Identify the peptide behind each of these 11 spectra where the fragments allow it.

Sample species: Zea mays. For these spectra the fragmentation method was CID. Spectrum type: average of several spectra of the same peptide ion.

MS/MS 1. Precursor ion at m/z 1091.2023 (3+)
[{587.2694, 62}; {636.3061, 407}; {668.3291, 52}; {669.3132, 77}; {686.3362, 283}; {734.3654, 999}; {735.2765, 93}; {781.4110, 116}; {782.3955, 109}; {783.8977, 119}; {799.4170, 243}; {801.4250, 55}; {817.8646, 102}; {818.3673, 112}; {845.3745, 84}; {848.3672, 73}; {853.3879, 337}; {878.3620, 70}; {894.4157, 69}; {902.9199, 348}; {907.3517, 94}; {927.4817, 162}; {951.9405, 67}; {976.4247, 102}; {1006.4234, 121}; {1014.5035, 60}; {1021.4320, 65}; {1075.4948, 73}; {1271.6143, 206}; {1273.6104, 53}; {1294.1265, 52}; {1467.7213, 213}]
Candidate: SINSANVLGASSTTSDEAVPVPVVQIDQDSDR
Reliability: 90%
Next best: none
Cleavages seen: 12 of 31
Peak identities:
y6: 735.2765
y7: 848.3672
y8: 976.4247
y9: 1075.4948
y11: 1271.6143
y11^2: 636.3061
y13: 1467.7213
y13^2: 734.3654
y14^2: 783.8977
b6: 587.2694
b7: 686.3362
b8: 799.4170
b10: 927.4817
b11: 1014.5035
b7-18: 668.3291
b7-17: 669.3132
b8-18: 781.4110
b8-17: 782.3955

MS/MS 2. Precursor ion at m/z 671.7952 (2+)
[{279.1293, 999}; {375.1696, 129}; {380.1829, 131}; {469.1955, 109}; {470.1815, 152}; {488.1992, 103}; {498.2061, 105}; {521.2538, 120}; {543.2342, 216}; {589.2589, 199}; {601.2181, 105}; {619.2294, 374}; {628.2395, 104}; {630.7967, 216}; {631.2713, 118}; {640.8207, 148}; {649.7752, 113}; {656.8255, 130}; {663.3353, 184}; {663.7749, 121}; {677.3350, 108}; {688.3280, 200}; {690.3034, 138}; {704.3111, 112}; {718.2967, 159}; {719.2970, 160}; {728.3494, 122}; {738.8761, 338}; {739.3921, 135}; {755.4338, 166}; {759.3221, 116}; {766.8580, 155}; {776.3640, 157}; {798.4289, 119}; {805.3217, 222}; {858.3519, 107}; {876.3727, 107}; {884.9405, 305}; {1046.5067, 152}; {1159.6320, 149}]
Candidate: SDIDGMVSASTPY
Reliability: 99%
Next best: none
Cleavages seen: 7 of 12
Peak identities:
y2: 279.1293
y3: 380.1829
b5: 488.1992
b6: 619.2294
b7: 718.2967
b8: 805.3217
b9: 876.3727
b5-18: 470.1815
b6-18: 601.2181
b9-18: 858.3519
a7: 690.3034
internal GMVS: 375.1696

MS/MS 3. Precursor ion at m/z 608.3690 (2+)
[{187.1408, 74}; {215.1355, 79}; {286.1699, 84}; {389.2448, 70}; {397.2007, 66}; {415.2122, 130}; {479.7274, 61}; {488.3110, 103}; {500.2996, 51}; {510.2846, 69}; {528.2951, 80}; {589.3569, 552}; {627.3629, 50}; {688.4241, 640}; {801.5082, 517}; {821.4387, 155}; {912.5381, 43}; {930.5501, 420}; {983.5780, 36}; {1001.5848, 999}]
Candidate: TIAELVTVITR
Reliability: 99%
Next best: none
Cleavages seen: 7 of 10
Peak identities:
y3: 389.2448
y4: 488.3110
y5: 589.3569
y6: 688.4241
y7: 801.5082
y8: 930.5501
y9: 1001.5848
b2: 215.1355
b3: 286.1699
b4: 415.2122
b5: 528.2951
b6: 627.3629
y8-18: 912.5381
y9-18: 983.5780
b4-18: 397.2007
b5-18: 510.2846
a2: 187.1408
a5: 500.2996

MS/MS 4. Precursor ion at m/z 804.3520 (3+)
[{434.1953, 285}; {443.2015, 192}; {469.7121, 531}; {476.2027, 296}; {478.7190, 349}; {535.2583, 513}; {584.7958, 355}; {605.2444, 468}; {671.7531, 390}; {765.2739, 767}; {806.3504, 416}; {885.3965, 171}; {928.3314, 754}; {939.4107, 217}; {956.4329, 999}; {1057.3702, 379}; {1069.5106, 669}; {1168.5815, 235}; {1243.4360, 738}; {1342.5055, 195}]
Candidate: SPQSQQQTAIVGEEYC(cam)EGEDR
Reliability: 90%
Next best: none
Cleavages seen: 9 of 20
Peak identities:
y4: 476.2027
y5: 605.2444
y6: 765.2739
y7: 928.3314
y8: 1057.3702
y10: 1243.4360
y11: 1342.5055
y11^2: 671.7531
b8: 885.3965
b9: 956.4329
b10: 1069.5106
b11: 1168.5815
b9-17: 939.4107

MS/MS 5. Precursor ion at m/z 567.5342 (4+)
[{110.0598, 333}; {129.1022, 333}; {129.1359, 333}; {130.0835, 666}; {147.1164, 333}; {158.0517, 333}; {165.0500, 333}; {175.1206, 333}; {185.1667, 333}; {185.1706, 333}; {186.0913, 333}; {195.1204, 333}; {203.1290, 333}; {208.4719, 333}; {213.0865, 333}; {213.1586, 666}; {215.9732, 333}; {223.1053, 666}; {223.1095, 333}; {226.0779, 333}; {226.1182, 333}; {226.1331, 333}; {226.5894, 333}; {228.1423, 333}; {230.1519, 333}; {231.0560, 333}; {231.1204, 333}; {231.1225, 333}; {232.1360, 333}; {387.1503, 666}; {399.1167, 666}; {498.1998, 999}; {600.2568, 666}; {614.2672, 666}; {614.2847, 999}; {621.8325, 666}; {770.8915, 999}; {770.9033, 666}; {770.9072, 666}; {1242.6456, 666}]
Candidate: QDDGVVIANIDADKHTDLAEK
Reliability: 60%
Next best: other, 40%
Peak identities:
y1: 147.1164
y11: 1242.6456
y14^2: 770.8915
b6: 614.2847
y1-18: 129.1022
y1-17: 130.0835
b2-18: 226.0779
b4-17: 399.1167
b5-17: 498.1998
internal DDGV: 387.1503

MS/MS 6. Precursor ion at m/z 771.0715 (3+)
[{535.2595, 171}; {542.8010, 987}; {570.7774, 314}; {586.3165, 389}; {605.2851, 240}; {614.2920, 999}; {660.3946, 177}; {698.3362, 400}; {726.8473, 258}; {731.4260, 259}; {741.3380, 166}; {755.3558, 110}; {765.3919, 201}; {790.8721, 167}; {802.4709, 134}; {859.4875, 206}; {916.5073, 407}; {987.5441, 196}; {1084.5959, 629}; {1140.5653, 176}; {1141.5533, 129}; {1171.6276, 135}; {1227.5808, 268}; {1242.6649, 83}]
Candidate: RKPDEN(deam)GAVTASPAGGAATLGLTR
Reliability: 90%
Next best: none
Cleavages seen: 10 of 23
Peak identities:
y6: 660.3946
y7: 731.4260
y8: 802.4709
y9: 859.4875
y10: 916.5073
y11: 987.5441
y12: 1084.5959
y12^2: 542.8010
y13: 1171.6276
y13^2: 586.3165
y14: 1242.6649
b6: 741.3380
b10^2: 535.2595
b11^2: 570.7774
b12: 1227.5808
b12^2: 614.2920
b14^2: 698.3362
b15^2: 726.8473
b16^2: 755.3558
b17^2: 790.8721
b12-18^2: 605.2851
p-17^3: 765.3919

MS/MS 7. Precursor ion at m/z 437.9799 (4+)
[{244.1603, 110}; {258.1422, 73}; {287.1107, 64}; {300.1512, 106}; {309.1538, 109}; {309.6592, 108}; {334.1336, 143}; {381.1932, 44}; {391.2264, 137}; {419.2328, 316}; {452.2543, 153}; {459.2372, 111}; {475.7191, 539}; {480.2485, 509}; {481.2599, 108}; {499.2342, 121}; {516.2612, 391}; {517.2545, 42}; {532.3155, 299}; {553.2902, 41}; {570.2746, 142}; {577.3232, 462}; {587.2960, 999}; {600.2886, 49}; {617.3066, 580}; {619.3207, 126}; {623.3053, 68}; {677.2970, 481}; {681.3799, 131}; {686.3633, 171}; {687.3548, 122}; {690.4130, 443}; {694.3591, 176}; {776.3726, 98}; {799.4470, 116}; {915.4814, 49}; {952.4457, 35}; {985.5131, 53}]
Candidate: RPPEHFADLVAGHFR
Reliability: 99%
Next best: none
Cleavages seen: 8 of 14
Peak identities:
y3: 459.2372
y4: 516.2612
y5: 587.2960
y6: 686.3633
y7: 799.4470
y9: 985.5131
b4: 480.2485
b5: 617.3066
b5^2: 309.1538
b8^2: 475.7191
y5-17: 570.2746
b5-17: 600.2886
b5-18^2: 300.1512
a4: 452.2543
internal FAD: 334.1336
b4 13C: 481.2599
y6 13C: 687.3548

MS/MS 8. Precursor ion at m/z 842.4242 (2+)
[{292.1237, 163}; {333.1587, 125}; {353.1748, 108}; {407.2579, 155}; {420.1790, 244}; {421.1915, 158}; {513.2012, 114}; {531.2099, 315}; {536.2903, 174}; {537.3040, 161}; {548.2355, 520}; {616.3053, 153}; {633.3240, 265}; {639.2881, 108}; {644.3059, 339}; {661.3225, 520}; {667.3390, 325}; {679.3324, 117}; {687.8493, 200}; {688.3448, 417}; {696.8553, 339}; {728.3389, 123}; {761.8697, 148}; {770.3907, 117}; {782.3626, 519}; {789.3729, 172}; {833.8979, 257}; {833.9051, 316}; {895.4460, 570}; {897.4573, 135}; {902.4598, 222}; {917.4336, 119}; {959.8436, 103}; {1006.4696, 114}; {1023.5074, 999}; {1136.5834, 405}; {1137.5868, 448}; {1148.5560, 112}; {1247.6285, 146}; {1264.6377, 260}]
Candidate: SGFQQIQLDMEFLK
Reliability: 99%
Next best: none
Cleavages seen: 10 of 13
Peak identities:
y3: 407.2579
y4: 536.2903
y5: 667.3390
y6: 782.3626
y7: 895.4460
y8: 1023.5074
y9: 1136.5834
y10: 1264.6377
y11^2: 696.8553
y12^2: 770.3907
b3: 292.1237
b4: 420.1790
b5: 548.2355
b6: 661.3225
b7: 789.3729
b8: 902.4598
y8-17: 1006.4696
y10-17: 1247.6285
y11-18^2: 687.8493
y11-17^2: 688.3448
y12-17^2: 761.8697
b5-17: 531.2099
b6-17: 644.3059
a6: 633.3240
p-17^2: 833.9051
y9 13C: 1137.5868

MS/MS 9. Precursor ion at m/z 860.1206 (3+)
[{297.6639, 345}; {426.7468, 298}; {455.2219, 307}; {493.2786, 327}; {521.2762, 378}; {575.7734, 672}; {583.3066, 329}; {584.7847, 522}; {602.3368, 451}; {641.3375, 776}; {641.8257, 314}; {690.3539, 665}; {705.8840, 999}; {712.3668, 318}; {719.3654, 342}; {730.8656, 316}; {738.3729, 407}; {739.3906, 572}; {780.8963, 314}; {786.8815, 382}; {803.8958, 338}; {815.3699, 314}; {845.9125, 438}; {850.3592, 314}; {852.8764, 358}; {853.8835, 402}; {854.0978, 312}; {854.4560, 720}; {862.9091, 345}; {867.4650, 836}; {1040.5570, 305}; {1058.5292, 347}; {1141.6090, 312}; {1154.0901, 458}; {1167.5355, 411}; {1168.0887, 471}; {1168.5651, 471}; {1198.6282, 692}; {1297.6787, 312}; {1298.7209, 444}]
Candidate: RPAAPTSSVN(deam)ADIVGTSTLHSASLPK
Reliability: 90%
Next best: none
Cleavages seen: 12 of 25
Peak identities:
y6: 602.3368
y7: 739.3906
y8^2: 426.7468
y10: 1040.5570
y11: 1141.6090
y12: 1198.6282
y13: 1297.6787
y14^2: 705.8840
b5: 493.2786
b6^2: 297.6639
b9: 867.4650
b12: 1168.5651
b12^2: 584.7847
b13^2: 641.3375
b15^2: 719.3654
b24^2: 1168.0887
y24-18^2: 1154.0901
b12-18^2: 575.7734
p-18^3: 854.0978
p-17^3: 854.4560

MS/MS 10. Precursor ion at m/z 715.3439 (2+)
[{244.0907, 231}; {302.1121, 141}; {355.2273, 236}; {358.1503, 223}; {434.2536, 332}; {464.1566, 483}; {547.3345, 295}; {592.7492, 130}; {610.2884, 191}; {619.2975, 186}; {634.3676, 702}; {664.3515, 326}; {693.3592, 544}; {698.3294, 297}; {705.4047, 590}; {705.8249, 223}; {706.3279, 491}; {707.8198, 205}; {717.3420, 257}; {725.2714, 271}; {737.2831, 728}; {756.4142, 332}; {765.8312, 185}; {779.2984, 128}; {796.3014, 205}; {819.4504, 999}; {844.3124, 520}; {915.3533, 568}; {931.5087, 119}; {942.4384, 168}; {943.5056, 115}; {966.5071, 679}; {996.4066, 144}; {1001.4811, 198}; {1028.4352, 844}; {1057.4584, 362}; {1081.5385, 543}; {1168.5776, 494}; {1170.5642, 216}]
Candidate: SSSSDFNASLSISK
Reliability: 99%
Next best: none
Cleavages seen: 8 of 13
Peak identities:
y4: 434.2536
y5: 547.3345
y6: 634.3676
y7: 705.4047
y8: 819.4504
y9: 966.5071
y10: 1081.5385
y11: 1168.5776
b5: 464.1566
b7: 725.2714
b8: 796.3014
b10: 996.4066
y12-18^2: 619.2975
b3-18: 244.0907
p-18^2: 706.3279

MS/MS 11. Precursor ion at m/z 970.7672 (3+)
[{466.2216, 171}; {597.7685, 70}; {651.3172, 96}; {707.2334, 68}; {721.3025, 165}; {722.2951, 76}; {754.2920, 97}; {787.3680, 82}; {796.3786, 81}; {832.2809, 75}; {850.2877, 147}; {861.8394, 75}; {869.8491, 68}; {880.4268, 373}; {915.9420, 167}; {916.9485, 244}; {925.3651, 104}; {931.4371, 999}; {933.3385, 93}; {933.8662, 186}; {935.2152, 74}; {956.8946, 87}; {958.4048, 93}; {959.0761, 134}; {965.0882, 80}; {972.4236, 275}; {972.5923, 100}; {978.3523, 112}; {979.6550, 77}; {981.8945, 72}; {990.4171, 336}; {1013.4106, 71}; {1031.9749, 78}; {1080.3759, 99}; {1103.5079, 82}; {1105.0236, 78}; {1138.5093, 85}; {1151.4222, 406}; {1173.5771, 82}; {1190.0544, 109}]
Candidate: SSDDETAGSTEAPAQYQQLPIEDNSTR
Reliability: 90%
Next best: none
Cleavages seen: 6 of 26
Peak identities:
y6: 721.3025
y8: 931.4371
y8^2: 466.2216
y13^2: 796.3786
y15^2: 880.4268
y16^2: 915.9420
b9: 850.2877
b11: 1080.3759
b12: 1151.4222
y13-18^2: 787.3680
b9-18: 832.2809
b10-18: 933.3385
p-17^3: 965.0882
y6 13C: 722.2951